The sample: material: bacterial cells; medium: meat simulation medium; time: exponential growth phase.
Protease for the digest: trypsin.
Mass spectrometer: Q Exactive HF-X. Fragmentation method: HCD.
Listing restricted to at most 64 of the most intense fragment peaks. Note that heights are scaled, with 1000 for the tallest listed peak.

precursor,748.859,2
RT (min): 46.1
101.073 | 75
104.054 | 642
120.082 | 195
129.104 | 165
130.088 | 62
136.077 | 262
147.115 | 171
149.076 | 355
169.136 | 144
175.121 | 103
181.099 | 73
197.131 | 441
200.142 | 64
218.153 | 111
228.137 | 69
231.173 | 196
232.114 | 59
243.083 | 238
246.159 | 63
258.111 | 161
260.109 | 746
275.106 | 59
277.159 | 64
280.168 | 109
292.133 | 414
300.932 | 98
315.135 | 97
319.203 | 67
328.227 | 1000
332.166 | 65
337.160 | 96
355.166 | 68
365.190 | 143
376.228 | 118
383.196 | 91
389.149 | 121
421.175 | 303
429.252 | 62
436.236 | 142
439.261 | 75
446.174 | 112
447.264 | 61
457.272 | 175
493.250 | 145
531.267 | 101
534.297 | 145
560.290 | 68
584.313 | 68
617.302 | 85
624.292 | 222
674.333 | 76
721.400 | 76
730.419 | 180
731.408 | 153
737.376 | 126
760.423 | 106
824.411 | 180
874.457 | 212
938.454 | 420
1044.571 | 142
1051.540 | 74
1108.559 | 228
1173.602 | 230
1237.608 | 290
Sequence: MQEGINSLMQM(ox)AK
Estimated probability: 99%
Could also be: nothing close
Modified residues: oxidation on M11
Elemental formula: C60H105N17O21S3
Calculated mass: 1495.6833 Da
Matched intensity: 46%
Backbone bonds with an ion: 11 of 12
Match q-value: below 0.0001
Protein: Acetyl-coenzyme A carboxylase carboxyl transferase subunit beta (accD, A0A9Q3XSK7)
Residues: 164-176
Observed mass: 1495.703 Da
Marked peaks: 101.073 immonium Q | 104.054 immonium M | 129.104 y1-H2O | 130.088 y1-NH3 | 147.115 y1 | 200.142 y2-H2O | 218.153 y2 | 232.114 a2 | 243.083 b2-NH3 | 260.109 b2 | 315.135 int(QEG) | 332.166 int(SLM) | 365.190 y3 | 389.149 b3 | 429.252 y4-CH4SO | 446.174 b4 | 493.250 y4 | 560.290 y5-CH4SO | 624.292 y5 | 674.333 y12-H2O(2+) | 737.376 y6 | 824.411 y7 | 874.457 y8-CH4SO | 938.454 y8 | 1051.540 y9 | 1108.559 y10 | 1173.602 y11-CH4SO | 1237.608 y11